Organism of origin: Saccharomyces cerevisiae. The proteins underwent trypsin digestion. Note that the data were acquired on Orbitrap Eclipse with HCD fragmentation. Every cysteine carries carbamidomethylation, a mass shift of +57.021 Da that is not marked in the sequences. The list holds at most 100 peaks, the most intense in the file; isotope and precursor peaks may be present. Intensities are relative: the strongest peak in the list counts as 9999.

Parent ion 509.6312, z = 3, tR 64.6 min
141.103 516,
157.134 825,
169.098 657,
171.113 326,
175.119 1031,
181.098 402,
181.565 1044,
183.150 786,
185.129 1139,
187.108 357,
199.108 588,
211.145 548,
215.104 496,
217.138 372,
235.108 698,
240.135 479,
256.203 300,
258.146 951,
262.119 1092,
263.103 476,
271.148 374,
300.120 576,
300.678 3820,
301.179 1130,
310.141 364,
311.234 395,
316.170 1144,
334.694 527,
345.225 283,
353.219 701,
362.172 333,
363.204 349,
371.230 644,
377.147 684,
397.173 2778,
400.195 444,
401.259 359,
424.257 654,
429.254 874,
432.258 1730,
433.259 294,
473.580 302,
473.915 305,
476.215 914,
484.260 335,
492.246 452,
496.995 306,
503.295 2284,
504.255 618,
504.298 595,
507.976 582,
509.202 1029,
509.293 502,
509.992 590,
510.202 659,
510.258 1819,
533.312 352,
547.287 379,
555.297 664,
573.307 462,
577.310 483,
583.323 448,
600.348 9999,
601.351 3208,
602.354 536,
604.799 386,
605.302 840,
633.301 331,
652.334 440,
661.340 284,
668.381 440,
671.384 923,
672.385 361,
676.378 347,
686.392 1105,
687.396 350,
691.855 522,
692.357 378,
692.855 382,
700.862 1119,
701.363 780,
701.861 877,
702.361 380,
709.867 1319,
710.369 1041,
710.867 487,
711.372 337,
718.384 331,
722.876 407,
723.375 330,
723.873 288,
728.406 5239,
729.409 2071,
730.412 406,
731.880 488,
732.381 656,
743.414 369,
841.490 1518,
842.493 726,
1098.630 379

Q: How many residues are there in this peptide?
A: Residue count: 15.

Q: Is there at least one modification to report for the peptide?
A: Yes, the peptide is modified: acetylation on K6.

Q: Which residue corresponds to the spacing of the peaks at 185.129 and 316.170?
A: The peaks are 131.041 apart, matching methionine (M) with residue mass 131.040.

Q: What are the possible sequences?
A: IAMISK(ac)IGAPASGLR (99%)

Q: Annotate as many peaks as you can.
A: 600.348 = y6; 728.406 = y8; 300.678 = y6(2+); 601.351 = y6 M+1; 503.295 = y5; 729.409 = y8 M+1; 432.258 = y4; 841.490 = y9; 316.170 = b3; 185.129 = b2; 301.179 = y6(2+) M+1; 686.392 = b6; 175.119 = y1; 258.146 = int. SK(ac); 671.384 = y7; 429.254 = b4; 157.134 = a2; 842.493 = y9 M+1; 353.219 = int. ISK(ac)-18; 169.098 = int. AP; 371.230 = int. ISK(ac); 504.298 = y5 M+1; 602.354 = y6 M+2; 334.694 = b6-18(2+); 141.103 = int. AP-28; 240.135 = int. APA; 583.323 = y6-17; 668.381 = b6-18; 730.412 = y8 M+2; 1098.630 = y11; 672.385 = y7 M+1; 401.259 = a4; 687.396 = b6 M+1; 171.113 = int. IG; 433.259 = y4 M+1; 345.225 = y3

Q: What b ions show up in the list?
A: b2, b3, b4 and b6.